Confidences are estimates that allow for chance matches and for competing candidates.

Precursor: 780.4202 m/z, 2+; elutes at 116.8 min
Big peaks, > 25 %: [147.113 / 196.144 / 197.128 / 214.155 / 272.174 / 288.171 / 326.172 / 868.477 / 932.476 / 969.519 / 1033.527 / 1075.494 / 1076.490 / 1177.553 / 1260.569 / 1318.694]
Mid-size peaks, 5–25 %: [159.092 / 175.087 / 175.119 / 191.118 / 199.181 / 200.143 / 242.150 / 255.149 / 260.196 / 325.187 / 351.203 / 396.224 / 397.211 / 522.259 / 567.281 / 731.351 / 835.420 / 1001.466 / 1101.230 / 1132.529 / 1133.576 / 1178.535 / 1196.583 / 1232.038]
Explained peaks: 147.113 y(1) +K, 260.196 y(2) +L, 522.259 y(4) +DM[+15.9949], 835.420 y(7) +EAL, 932.476 y(8) +P, 1033.527 y(9) +T, 1318.694 y(12) +TAI, 242.150 b(2) +QI, 868.477 y(8)-CH4SO, 969.519 y(9)-CH4SO, 325.187 b(3)-H2O, 326.172 b(3)-NH3, 396.224 b(4)-H2O, 397.211 b(4)-NH3, 214.155 a(2)
First choice: QITAITPEALDM[+15.9949]LK, 0.99
Matched intensity: 50% | Bonds covered: 7 of 13 | Protein match: Acetoacetate metabolism regulatory protein atoC (atoC, Q6MMW8) | Position in protein: 344-357 | Precursor neutral mass: 1558.826 Da | Residues whose order the peaks leave open: Q1-I2, T3-I5, E8-L10, D11-M12

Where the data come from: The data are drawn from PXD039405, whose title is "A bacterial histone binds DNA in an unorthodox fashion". The sample: organism: Bdellovibrio bacteriovorus; material: cells; extract: whole cell extract; method: Q Exactive, HCD, 120 min gradient. Digest: trypsin. The fragmentation method was HCD.